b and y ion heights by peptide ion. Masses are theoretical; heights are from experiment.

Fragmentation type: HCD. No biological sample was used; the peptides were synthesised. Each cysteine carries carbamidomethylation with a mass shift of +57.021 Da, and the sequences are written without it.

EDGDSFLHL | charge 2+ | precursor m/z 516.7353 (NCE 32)
• 132.1019 <9> [y(1)]
• 245.0768 <8> [b(2)]
• 269.1608 <100> [y(2)]
• 308.6763 <1> [y(5)^2]
• 382.2449 <35> [y(3)]
• 529.3133 <21> [y(4)]
• 616.3453 <47> [y(5)]
• 731.3723 <9> [y(6)]
• 788.3937 <24> [y(7)]
• 903.4207 <7> [y(8)]

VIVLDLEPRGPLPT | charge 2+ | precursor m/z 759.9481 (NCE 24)
• 120.0655 <2> [y(1)]
• 213.1598 <64> [b(2)]
• 217.1183 <71> [y(2)]
• 312.2282 <50> [b(3)]
• 425.3122 <12> [b(4)]
• 427.2551 <3> [y(4)]
• 484.2766 <2> [y(5)]
• 540.3392 <25> [b(5)]
• 604.3377 <4> [y(11)^2]
• 651.8926 <4> [b(12)^2]
• 653.4232 <11> [b(6)]
• 653.8719 <14> [y(12)^2]
• 737.4304 <100> [y(7)]
• 782.4658 <21> [b(7)]
• 866.4730 <37> [y(8)]
• 979.5571 <31> [y(9)]
• 1094.5841 <55> [y(10)]
• 1207.6681 <43> [y(11)]
• 1302.7780 <41> [b(12)]
• 1306.7366 <27> [y(12)]

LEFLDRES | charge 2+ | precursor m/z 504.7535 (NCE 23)
• 243.1339 <58> [b(2)]
• 383.6901 <11> [y(6)^2]
• 390.2024 <9> [b(3)]
• 391.1936 <3> [y(3)]
• 452.2322 <4> [b(7)^2]
• 503.2864 <1> [b(4)]
• 506.2205 <17> [y(4)]
• 619.3046 <22> [y(5)]
• 766.3730 <100> [y(6)]
• 895.4156 <14> [y(7)]
• 903.4570 <1> [b(7)]

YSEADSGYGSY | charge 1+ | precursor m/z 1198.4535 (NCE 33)
• 182.0812 <53> [y(1)]
• 251.1026 <100> [b(2)]
• 269.1132 <56> [y(2)]
• 326.1347 <34> [y(3)]
• 380.1452 <61> [b(3)]
• 451.1823 <48> [b(4)]
• 489.1980 <21> [y(4)]
• 546.2195 <8> [y(5)]
• 566.2093 <48> [b(5)]
• 633.2515 <11> [y(6)]
• 653.2413 <11> [b(6)]
• 710.2628 <31> [b(7)]
• 748.2784 <3> [y(7)]
• 819.3156 <3> [y(8)]
• 873.3261 <6> [b(8)]
• 930.3476 <8> [b(9)]
• 1017.3796 <5> [b(10)]

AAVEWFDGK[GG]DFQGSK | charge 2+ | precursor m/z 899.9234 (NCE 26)
• 143.0815 <6> [b(2)]
• 147.1128 <5> [y(1)]
• 234.1448 <5> [y(2)]
• 242.1499 <27> [b(3)]
• 291.1663 <30> [y(3)]
• 371.1925 <41> [b(4)]
• 419.2249 <9> [y(4)]
• 557.2719 <31> [b(5)]
• 566.2933 <15> [y(5)]
• 621.7911 <6> [y(10)^2]
• 681.3203 <26> [y(6)]
• 704.3402 <17> [b(6)]
• 714.8307 <46> [y(11)^2]
• 779.3521 <43> [y(12)^2]
• 819.3672 <11> [b(7)]
• 828.8863 <39> [y(13)^2]
• 864.4048 <6> [y(14)^2]
• 876.3887 <3> [b(8)]
• 923.4581 <9> [y(7)]
• 980.4796 <66> [y(8)]
• 1095.5065 <83> [y(9)]
• 1118.5265 <6> [b(9)]
• 1233.5535 <7> [b(10)]
• 1242.5750 <100> [y(10)]
• 1380.6219 <3> [b(11)]
• 1428.6543 <55> [y(11)]
• 1508.6804 <9> [b(12)]
• 1557.6969 <16> [y(12)]

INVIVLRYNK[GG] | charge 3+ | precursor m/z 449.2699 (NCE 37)
• 228.1343 <100> [b(2)]
• 261.1557 <18> [y(1)]
• 327.2027 <30> [b(3)]
• 375.1987 <7> [y(2)]
• 538.2620 <5> [y(3)]
• 559.8376 <1> [y(8)^2]
• 694.3631 <20> [y(4)]
• 807.4471 <63> [y(5)]
• 906.5156 <88> [y(6)]
• 1019.5997 <43> [y(7)]
• 1118.6681 <3> [y(8)]

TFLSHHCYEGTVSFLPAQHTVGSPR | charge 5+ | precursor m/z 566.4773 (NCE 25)
• 350.5211 <12> [y(10)^3]
• 388.2158 <2> [y(11)^3]
• 416.2252 <3> [y(4)]
• 441.2330 <2> [y(8)^2]
• 476.7516 <3> [y(9)^2]
• 507.2260 <1> [b(13)^3]
• 515.2936 <2> [y(5)]
• 525.2780 <100> [y(10)^2]
• 581.8200 <7> [y(11)^2]
• 588.2505 <1> [b(9)^2]
• 616.3413 <3> [y(6)]
• 616.7613 <2> [b(10)^2]
• 655.3542 <3> [y(12)^2]
• 667.2852 <7> [b(11)^2]
• 698.8702 <3> [y(13)^2]
• 716.8193 <7> [b(12)^2]
• 753.4002 <4> [y(7)]
• 760.3354 <14> [b(13)^2]
• 833.8696 <5> [b(14)^2]
• 890.4116 <1> [b(15)^2]

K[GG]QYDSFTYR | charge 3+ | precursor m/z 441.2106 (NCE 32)
• 175.1190 <21> [y(1)]
• 220.1186 <3> [y(3)^2]
• 293.6528 <2> [y(4)^2]
• 338.1823 <33> [y(2)]
• 371.2037 <17> [b(2)]
• 439.2299 <100> [y(3)]
• 534.2671 <8> [b(3)]
• 586.2984 <26> [y(4)]
• 649.2940 <6> [b(4)]
• 673.3304 <32> [y(5)]
• 736.3260 <13> [b(5)]
• 788.3574 <14> [y(6)]
• 951.4207 <6> [y(7)]

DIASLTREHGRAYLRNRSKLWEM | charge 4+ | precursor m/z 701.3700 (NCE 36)
• 150.0583 <75> [y(1)]
• 229.1183 <100> [b(2)]
• 300.1554 <50> [b(3)]
• 618.8258 <12> [b(11)^2]
• 639.6723 <75> [y(15)^3]
• 742.4052 <12> [b(19)^3]
• 757.4203 <12> [b(7)]
• 780.0999 <25> [b(20)^3]
• 835.1082 <25> [y(20)^3]
• 858.7872 <50> [y(21)^3]
• 886.4629 <25> [b(8)]

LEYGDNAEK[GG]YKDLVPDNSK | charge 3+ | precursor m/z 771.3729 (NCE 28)
• 147.1128 <3> [y(1)]
• 234.1448 <3> [y(2)]
• 243.1339 <54> [b(2)]
• 348.1878 <9> [y(3)]
• 406.1973 <6> [b(3)]
• 463.2147 <3> [y(4)]
• 508.2746 <4> [y(9)^2]
• 560.2675 <83> [y(5)]
• 589.8062 <2> [y(10)^2]
• 659.3359 <11> [y(6)]
• 710.8752 <7> [y(11)^2]
• 772.4199 <7> [y(7)]
• 775.3965 <10> [y(12)^2]
• 810.9150 <10> [y(13)^2]
• 827.3914 <2> [b(13)^2]
• 867.9365 <16> [y(14)^2]
• 887.4469 <12> [y(8)]
• 925.4500 <14> [y(15)^2]
• 953.9607 <58> [y(16)^2]
• 1015.5419 <4> [y(9)]
• 1035.4923 <100> [y(17)^2]
• 1100.0137 <17> [y(18)^2]
• 1178.6052 <5> [y(10)]
• 1420.7430 <2> [y(11)]

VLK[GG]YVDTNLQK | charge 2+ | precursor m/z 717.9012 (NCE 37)
• 147.1128 <16> [y(1)]
• 213.1598 <17> [b(2)]
• 275.1714 <29> [y(2)]
• 388.2554 <22> [y(3)]
• 455.2976 <74> [b(3)]
• 467.2556 <1> [b(7)^2]
• 502.2984 <20> [y(4)]
• 603.3461 <46> [y(5)]
• 611.8250 <10> [y(9)^2]
• 618.3610 <11> [b(4)]
• 668.3670 <2> [y(10)^2]
• 717.4294 <5> [b(5)]
• 718.3730 <60> [y(6)]
• 817.4414 <68> [y(7)]
• 980.5048 <100> [y(8)]
• 1222.6426 <22> [y(9)]
• 1335.7267 <1> [y(10)]

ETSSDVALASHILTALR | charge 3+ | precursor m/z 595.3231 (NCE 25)
• 175.1190 <3> [y(1)]
• 231.0975 <7> [b(2)]
• 412.2610 <4> [y(7)^2]
• 455.7771 <11> [y(8)^2]
• 460.2878 <7> [y(4)]
• 491.2956 <31> [y(9)^2]
• 547.8376 <31> [y(10)^2]
• 573.3719 <8> [y(5)]
• 583.3562 <100> [y(11)^2]
• 632.8904 <46> [y(12)^2]
• 686.4559 <5> [y(6)]
• 690.4039 <43> [y(13)^2]
• 733.9199 <31> [y(14)^2]
• 777.4359 <55> [y(15)^2]
• 823.5148 <3> [y(7)]
• 827.9598 <5> [y(16)^2]
• 910.5469 <5> [y(8)]
• 981.5840 <4> [y(9)]
• 1094.6681 <2> [y(10)]

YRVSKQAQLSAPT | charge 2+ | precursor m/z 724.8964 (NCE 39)
• 120.0655 <2> [y(1)]
• 217.1183 <100> [y(2)]
• 288.1554 <5> [y(3)]
• 320.1717 <11> [b(2)]
• 381.7165 <4> [b(6)^2]
• 417.2350 <4> [b(7)^2]
• 419.2401 <3> [b(3)]
• 481.2643 <3> [b(8)^2]
• 506.2722 <6> [b(4)]
• 634.3671 <6> [b(5)]
• 762.4257 <4> [b(6)]
• 815.4258 <2> [y(8)]
• 833.4628 <4> [b(7)]
• 961.5214 <6> [b(8)]
• 1074.6055 <2> [b(9)]
• 1161.6375 <5> [b(10)]
• 1232.6746 <7> [b(11)]

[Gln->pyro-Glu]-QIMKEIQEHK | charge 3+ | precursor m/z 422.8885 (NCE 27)
• 142.5895 <6> [y(2)^2]
• 147.1128 <18> [y(1)]
• 207.1108 <3> [y(3)^2]
• 225.1234 <10> [b(2)]
• 271.1401 <5> [y(4)^2]
• 284.1717 <29> [y(2)]
• 327.6821 <20> [y(5)^2]
• 356.1638 <6> [b(3)]
• 392.2034 <6> [y(6)^2]
• 413.2143 <27> [y(3)]
• 456.2509 <72> [y(7)^2]
• 484.2588 <12> [b(4)]
• 521.7711 <100> [y(8)^2]
• 541.2729 <54> [y(4)]
• 560.7764 <7> [b(9)^2]
• 578.3132 <4> [y(9)^2]
• 613.3014 <89> [b(5)]
• 654.3569 <13> [y(5)]
• 726.3855 <24> [b(6)]
• 783.3995 <30> [y(6)]
• 911.4945 <4> [y(7)]
• 983.4866 <3> [b(8)]